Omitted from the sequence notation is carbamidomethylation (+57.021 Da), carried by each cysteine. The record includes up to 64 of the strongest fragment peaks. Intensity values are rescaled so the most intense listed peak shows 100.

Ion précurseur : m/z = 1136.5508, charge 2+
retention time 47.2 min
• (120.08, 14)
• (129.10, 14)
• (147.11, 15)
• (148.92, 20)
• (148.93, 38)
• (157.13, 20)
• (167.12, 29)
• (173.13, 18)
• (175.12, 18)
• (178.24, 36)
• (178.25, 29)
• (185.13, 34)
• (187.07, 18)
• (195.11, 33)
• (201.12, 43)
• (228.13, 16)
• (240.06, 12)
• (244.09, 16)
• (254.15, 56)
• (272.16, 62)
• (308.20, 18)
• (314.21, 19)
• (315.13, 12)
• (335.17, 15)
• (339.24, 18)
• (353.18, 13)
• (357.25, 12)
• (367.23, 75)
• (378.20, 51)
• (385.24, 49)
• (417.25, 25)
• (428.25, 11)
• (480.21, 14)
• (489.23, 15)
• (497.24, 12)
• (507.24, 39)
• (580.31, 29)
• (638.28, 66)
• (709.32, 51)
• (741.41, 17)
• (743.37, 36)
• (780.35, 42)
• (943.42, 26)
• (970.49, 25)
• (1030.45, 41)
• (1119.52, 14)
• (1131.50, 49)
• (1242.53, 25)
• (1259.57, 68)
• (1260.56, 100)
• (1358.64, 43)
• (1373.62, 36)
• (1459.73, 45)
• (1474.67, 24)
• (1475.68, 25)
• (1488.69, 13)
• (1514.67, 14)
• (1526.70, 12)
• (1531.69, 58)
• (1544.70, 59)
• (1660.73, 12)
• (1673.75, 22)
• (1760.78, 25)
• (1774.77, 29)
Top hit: AISLLNEGTIETSYAAMEGSSK
ID confidence: confident
Next best: nothing close
Monoisotopic mass: 2271.0940 Da
Intensity explained: 58%
Backbone bonds with an ion: 17 of 21
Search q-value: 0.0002
Specificity: one end was not made by the enzyme
Stretches of unproven order: A1-I2, I10-E11, G19-S21
Peak assignments:
  129.10 y1-H2O
  147.11 y1
  157.13 a2
  167.12 b2-H2O
  173.13 int. IS-CO
  185.13 b2
  187.07 int. EG
  201.12 int. IS
  228.13 int. LN
  244.09 int. NE
  254.15 b3-H2O
  272.16 b3
  314.21 int. ISL
  357.25 a4
  367.23 b4-H2O
  378.20 y4
  385.24 b4
  428.25 int. SLLN
  489.23 y5-H2O
  507.24 y5
  638.28 y6
  709.32 y7
  741.41 b7
  780.35 y8
  943.42 y9
  1030.45 y10
  1131.50 y11
  1242.53 y12-H2O
  1373.62 y13
  1474.67 y14
  1475.68 y14 13C
  1514.67 y15-NH3
  1531.69 y15
  1660.73 y16
  1774.77 y17

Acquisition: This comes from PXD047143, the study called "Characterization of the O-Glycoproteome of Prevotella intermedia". Sample source (organism): Prevotella intermedia ATCC 25611 = DSM 20706. Sample details: strain: ATCC 25611. The proteins underwent trypsin digestion. Note that the data were acquired on Orbitrap Fusion Lumos with HCD fragmentation.